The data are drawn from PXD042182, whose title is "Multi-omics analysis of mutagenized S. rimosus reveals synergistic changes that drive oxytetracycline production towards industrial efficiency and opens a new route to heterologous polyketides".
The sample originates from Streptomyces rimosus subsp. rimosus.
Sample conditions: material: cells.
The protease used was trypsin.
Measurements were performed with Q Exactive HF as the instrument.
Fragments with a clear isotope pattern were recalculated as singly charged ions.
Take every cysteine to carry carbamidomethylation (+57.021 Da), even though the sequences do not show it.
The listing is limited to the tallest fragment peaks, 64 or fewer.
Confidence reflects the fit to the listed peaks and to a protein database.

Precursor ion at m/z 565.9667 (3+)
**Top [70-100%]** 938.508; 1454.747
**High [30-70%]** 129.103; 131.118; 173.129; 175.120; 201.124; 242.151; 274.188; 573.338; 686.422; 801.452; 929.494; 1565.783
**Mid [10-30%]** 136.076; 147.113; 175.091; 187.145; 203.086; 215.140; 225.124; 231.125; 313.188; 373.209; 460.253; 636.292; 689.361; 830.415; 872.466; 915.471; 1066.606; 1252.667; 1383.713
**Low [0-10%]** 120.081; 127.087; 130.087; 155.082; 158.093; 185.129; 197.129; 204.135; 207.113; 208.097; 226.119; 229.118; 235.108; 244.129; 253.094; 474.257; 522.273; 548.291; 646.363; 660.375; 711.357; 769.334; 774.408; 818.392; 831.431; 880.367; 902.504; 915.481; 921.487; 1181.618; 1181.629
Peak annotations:
* 175.120 = y1 +R
* 274.188 = y2 +V
* 460.253 = y4 +GE
* 573.338 = y5 +I
* 686.422 = y6 +I
* 801.452 = y7 +D
* 938.508 = y8 +H
* 1066.606 = y9 +K
* 1181.629 = y10 +D
* 1252.667 = y11 +A
* 1383.713 = y12 +M
* 1454.747 = y13 +A
* 242.151 = b2 +LQ
* 313.188 = b3 +A
* 158.093 = y1-NH3
* 921.487 = y8-NH3
* 1565.783 = y14-NH3
* 225.124 = b2-NH3
* 175.091 = int AM-CO
* 201.124 = int DI-CO
* 203.086 = int AM
* 229.118 = int DI
* 244.129 = int DK
* 253.094 = int HD
Sequences that fit:
1) LQAMADKHDIIGEVR (very strong, 99%)
Formula: C72H122N22O23S
Theoretical neutral mass: 1694.8774 Da
Precursor error: +0.5 ppm
Measured neutral mass: 1694.878 Da